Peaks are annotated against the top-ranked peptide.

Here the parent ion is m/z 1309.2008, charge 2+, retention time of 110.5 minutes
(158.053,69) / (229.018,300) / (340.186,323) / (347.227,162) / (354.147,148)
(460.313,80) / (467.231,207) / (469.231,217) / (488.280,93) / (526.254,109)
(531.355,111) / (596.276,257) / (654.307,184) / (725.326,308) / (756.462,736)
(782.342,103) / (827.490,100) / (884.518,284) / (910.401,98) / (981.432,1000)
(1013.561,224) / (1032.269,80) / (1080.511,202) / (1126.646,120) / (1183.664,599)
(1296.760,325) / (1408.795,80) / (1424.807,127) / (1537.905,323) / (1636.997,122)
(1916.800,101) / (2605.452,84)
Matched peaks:
* 347.23 = y3
* 460.31 = y4
* 531.36 = y5
* 756.46 = y7
* 827.49 = y8
* 884.52 = y9
* 1013.56 = y10
* 1126.65 = y11
* 1183.66 = y12
* 1296.76 = y13
* 1424.81 = y14
* 1537.91 = y15
* 354.15 = b3
* 467.23 = b4
* 596.28 = b5
* 725.33 = b6
* 782.34 = b7
* 910.40 = b8
* 981.43 = b9
* 1080.51 = b10
* 340.19 = int PLE
* 469.23 = int PLEE
* 526.25 = int PLEEG
* 654.31 = int PLEEGQ
Sequence: C[+39.9949]LPLEEGQAVLQLGIEGAPQALSIK
Assignment confidence: 70%
Other possibilities: nothing close

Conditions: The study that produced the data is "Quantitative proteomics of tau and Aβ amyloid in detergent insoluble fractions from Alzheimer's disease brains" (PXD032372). Origin (species): Homo sapiens. Experimental condition: material: frontal cortex; clinical group: Alzheimer's disease. Proteolysis: trypsin. Acquisition details: instrument Orbitrap Eclipse, fragmentation HCD.